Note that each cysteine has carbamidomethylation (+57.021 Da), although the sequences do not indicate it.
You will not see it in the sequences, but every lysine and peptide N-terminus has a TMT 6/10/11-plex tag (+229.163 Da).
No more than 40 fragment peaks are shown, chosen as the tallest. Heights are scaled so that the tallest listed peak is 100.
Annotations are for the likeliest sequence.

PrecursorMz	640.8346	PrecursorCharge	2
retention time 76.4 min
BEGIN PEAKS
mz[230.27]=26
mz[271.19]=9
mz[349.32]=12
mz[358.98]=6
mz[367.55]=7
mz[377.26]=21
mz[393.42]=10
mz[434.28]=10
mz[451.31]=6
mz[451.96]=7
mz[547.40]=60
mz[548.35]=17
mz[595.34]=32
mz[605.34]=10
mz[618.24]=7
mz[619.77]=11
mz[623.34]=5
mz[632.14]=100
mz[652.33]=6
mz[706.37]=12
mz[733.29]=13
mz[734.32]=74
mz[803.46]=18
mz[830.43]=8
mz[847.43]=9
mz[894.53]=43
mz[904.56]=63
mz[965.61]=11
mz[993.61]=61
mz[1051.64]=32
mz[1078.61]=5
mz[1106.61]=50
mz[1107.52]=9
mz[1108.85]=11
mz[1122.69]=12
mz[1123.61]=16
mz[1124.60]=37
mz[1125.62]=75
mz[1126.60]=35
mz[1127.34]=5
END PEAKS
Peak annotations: 547.40: y4; 733.29: y6 +GE; 367.55: y6^2; 847.43: y7 +N; 904.56: y8 +G; 377.26: b1 +F; 434.28: b2 +G; 605.34: b4 +NG; 734.32: b5 +E; 894.53: b6 +C; 993.61: b7 +V; 1106.61: b8 +L; 271.19: y2-NH3; 830.43: y7-NH3; 349.32: a1; 706.37: a5; 965.61: a7; 1078.61: a8; 632.14: precursor-H2O^2; 1107.52: b8 iso1
Possible sequences:
1) FGNGECVLR, probability 0.99
Modifications: only the fixed ones | Theoretical neutral mass: 1279.6546 Da | Error: +0.0 ppm | Matched intensity: 61% | Backbone bonds with an ion: 8 of 8 | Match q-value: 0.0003 | From protein: glutamine--tRNA ligase (PAPYR_2615, A0ABQ8URK0) | Residues: 374-382 | Observed mass: 1279.655 Da | Order taken from the database: none

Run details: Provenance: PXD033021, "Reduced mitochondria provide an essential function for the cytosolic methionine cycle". The sample was obtained from Paratrimastix pyriformis. Conditions of this sample: material: cells; tmt channels: differential centrifugation subcellular fractions (LOPIT). Digestion: trypsin. MS2 spectra: CID, acquired on Orbitrap Fusion. Fragment tolerance: 0.5 m/z.